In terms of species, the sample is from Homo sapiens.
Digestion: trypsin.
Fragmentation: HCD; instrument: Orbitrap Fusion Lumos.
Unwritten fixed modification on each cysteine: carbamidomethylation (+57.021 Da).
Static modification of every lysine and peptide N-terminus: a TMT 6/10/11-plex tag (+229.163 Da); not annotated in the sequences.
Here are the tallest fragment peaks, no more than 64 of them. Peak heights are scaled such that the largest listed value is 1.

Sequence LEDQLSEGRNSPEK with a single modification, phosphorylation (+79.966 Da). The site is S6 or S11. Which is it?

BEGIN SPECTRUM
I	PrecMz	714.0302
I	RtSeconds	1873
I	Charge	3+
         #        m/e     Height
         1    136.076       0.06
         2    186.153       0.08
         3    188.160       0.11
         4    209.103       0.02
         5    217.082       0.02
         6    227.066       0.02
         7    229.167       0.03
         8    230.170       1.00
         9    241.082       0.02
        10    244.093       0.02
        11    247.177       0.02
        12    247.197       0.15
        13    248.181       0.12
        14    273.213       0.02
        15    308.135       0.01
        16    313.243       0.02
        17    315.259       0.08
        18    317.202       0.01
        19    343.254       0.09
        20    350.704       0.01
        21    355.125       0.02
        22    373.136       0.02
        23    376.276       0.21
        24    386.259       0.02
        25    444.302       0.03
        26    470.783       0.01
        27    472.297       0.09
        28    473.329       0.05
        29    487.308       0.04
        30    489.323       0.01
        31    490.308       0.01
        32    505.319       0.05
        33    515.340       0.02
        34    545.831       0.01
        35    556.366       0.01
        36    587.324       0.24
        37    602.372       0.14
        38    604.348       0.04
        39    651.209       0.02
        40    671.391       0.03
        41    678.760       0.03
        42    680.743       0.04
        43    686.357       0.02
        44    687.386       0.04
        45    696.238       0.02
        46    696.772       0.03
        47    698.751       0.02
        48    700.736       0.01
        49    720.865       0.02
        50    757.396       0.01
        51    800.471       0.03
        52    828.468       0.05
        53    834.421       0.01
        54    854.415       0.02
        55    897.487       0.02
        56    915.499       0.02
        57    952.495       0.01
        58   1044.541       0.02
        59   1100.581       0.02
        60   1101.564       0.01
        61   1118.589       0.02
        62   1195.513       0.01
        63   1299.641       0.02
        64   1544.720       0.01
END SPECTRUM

The site that agrees with b10^2+ at 686.357, b6 at 915.499 and b7 at 1044.541 is S11 and not S6. It sits on S11: LEDQLSEGRNS[Phospho]PEK.

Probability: 0.99
Fragment annotation: [(230.170, "intact tag"), (315.259, "a1"), (343.254, "b1"), (355.125, "EDQ-18 internal"), (373.136, "EDQ internal"), (376.276, "y1"), (444.302, "a2"), (472.297, "b2"), (487.308, "y2-18"), (505.319, "y2"), (587.324, "b3"), (602.372, "y3"), (671.391, "y4-98"), (686.357, "b10^2+"), (720.865, "b11-98^2+"), (800.471, "a5"), (828.468, "b5"), (897.487, "b6-18"), (915.499, "b6"), (1044.541, "b7"), (1101.564, "b8")]